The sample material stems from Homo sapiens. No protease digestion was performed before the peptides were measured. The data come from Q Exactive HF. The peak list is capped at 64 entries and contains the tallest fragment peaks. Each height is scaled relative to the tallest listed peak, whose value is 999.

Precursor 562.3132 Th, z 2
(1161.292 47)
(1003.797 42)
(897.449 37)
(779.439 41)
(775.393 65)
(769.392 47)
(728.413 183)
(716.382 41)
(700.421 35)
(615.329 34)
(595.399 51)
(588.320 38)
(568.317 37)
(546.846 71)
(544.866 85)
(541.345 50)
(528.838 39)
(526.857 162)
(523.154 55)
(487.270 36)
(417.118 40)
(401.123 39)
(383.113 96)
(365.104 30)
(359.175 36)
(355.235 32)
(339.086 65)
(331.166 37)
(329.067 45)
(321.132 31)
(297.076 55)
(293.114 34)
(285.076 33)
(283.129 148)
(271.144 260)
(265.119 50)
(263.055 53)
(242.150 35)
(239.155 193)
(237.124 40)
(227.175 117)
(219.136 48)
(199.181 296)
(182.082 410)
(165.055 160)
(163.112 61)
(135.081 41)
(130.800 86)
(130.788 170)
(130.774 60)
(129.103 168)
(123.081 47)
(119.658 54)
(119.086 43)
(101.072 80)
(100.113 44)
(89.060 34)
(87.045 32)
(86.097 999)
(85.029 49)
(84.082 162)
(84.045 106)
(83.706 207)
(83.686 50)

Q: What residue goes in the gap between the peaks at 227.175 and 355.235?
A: The observed gap, 128.060, agrees with the residue mass of glutamine (Q), 128.059.

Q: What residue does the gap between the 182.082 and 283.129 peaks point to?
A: They sit 101.047 apart, and that matches threonine (T) (residue mass 101.048).

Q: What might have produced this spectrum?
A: ILQKMNITY [99%]

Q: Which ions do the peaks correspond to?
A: 182.082 [y1], 283.129 [y2], 769.392 [y6], 897.449 [y7], 227.175 [b2], 355.235 [b3], 728.413 [b6], 265.119 [y2-H2O], 199.181 [a2], 700.421 [a6], 359.175 [int. MNI], 487.270 [int. KMNI], 84.045 [imm. Q-NH3], 84.082 [imm. K-NH3], 86.097 [imm. L/I], 101.072 [imm. Q]

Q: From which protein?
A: E3 ubiquitin-protein ligase listerin (LTN1, O94822), residues 1053 to 1061.

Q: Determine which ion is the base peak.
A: The ion imm. L/I accounts for m/z 86.097: the immonium ion of leucine or isoleucine.

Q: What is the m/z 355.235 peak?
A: That peak, m/z 355.235, is b3: the first 3 residues (ILQ), charge 1+.